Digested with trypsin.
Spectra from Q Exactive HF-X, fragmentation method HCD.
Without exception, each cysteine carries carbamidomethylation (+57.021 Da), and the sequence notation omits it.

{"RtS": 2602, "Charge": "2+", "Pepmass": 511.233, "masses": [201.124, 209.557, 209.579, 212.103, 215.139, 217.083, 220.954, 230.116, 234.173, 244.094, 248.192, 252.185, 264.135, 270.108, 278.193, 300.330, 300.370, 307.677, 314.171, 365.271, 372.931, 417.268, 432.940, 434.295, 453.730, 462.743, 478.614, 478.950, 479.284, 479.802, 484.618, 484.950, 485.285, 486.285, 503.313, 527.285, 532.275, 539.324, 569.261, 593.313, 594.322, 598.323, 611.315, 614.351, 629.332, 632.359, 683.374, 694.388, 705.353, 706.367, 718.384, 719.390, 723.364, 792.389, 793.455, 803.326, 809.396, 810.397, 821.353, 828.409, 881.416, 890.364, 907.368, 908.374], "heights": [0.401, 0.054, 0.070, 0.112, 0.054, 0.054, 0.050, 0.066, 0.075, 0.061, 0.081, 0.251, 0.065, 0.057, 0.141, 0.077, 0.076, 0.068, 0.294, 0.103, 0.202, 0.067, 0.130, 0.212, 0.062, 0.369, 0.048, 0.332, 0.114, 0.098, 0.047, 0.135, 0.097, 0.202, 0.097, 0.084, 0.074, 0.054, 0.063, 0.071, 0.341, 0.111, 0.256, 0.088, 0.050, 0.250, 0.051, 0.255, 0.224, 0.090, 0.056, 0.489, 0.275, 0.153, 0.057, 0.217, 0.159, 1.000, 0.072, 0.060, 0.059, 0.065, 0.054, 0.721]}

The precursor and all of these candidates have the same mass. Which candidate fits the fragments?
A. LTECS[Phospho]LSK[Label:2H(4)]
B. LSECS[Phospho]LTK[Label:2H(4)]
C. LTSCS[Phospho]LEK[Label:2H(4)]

B, that is, LSECS[Phospho]LTK[Label:2H(4)]. b and y ions with a match: 2 for A, 6 for B and 2 for C.

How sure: very strong, 98%
Peak assignments: y(2) (252.185); y(3) (365.271); y(4) (532.275); y(6) (821.353); y(7) (908.374); b(2) (201.124); y(2)-H2O (234.173); y(4)-H3PO4 (434.295); y(5)-H3PO4 (594.322); y(6)-H3PO4 (723.364); y(6)-H2O (803.326); y(7)-H3PO4 (810.397); y(7)-H2O (890.364)